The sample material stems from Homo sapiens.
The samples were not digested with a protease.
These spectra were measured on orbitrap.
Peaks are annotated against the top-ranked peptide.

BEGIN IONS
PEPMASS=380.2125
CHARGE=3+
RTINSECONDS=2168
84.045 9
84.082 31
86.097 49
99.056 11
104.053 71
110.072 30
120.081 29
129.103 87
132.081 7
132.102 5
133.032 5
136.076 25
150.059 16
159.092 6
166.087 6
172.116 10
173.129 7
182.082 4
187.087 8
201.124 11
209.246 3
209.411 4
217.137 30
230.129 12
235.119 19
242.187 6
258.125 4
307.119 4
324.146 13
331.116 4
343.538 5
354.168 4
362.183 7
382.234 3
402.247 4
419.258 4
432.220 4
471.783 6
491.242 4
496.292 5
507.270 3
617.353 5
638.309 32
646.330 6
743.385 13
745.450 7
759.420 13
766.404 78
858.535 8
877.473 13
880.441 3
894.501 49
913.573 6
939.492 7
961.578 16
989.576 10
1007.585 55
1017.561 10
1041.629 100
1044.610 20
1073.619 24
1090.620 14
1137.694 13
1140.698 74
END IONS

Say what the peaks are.
84.082 (imm K-NH3) | 86.097 (imm L/I) | 104.053 (imm M) | 120.081 (imm F) | 150.059 (y1) | 217.137 (a2) | 491.242 (y4) | 638.309 (y5) | 766.404 (y6) | 877.473 (y7-NH3) | 894.501 (y7) | 961.578 (a8) | 989.576 (b8) | 1007.585 (y8)

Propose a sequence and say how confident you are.
MLKKFRNAM
How sure: 99%

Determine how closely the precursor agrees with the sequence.
The expected m/z is 380.2123, making the error +0.5 ppm.

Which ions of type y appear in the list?
y1, y4, y5, y6, y7 and y8.